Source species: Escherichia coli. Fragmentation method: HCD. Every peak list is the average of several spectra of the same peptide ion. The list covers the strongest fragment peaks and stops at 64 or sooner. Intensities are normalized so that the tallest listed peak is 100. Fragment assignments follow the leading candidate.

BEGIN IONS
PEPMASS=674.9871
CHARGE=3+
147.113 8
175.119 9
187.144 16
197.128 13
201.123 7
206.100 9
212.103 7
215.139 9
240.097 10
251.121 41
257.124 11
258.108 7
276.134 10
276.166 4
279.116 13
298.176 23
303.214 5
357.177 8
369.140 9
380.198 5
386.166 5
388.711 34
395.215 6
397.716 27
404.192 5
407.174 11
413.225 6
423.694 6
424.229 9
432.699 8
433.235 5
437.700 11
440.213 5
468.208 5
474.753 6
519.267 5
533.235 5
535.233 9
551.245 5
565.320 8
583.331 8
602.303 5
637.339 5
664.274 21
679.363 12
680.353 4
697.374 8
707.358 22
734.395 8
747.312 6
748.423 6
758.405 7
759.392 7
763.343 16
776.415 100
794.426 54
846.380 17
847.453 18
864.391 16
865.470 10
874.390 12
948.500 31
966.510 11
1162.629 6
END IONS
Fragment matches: 175.119 y1 +R, 276.166 y2 +T, 413.225 y3 +H, 583.331 y5 +GL, 697.374 y6 +N, 794.426 y7 +P, 397.716 y7(2+), 865.470 y8 +A, 433.235 y8(2+), 279.116 b2 +MF, 407.174 b3 +Q, 535.233 b4 +Q, 664.274 b5 +E, 763.343 b6 +V, 864.391 b7 +T, 874.390 b15(2+), 395.215 y3-18, 565.320 y5-18, 679.363 y6-18, 776.415 y7-18, 388.711 y7-18(2+), 847.453 y8-18, 424.229 y8-18(2+), 948.500 y9-98, 474.753 y9-98(2+), 1162.629 y11-98, 846.380 b7-18, 251.121 a2, 187.144 int TI-28, 197.128 int TI-18, 201.123 int VT, 212.103 int PN, 215.139 int TI, 240.097 int QE-18, 257.124 int QQ, 258.108 int QE, 276.134 int FQ, 357.177 int QEV, 386.166 int QQE, 404.192 int FQQ, 519.267 int PNGLH, 533.235 int FQQE
Possible sequences: {"MFQQEVTIT[Phospho]APNGLHTR": "fair", "MFQQEVTITAPNGLHT[Phospho]R": "speculative"}
The site of the modification is ambiguous.
Source protein: Phosphocarrier protein HPr (ptsH, P0AA04)
Protein positions: 1-17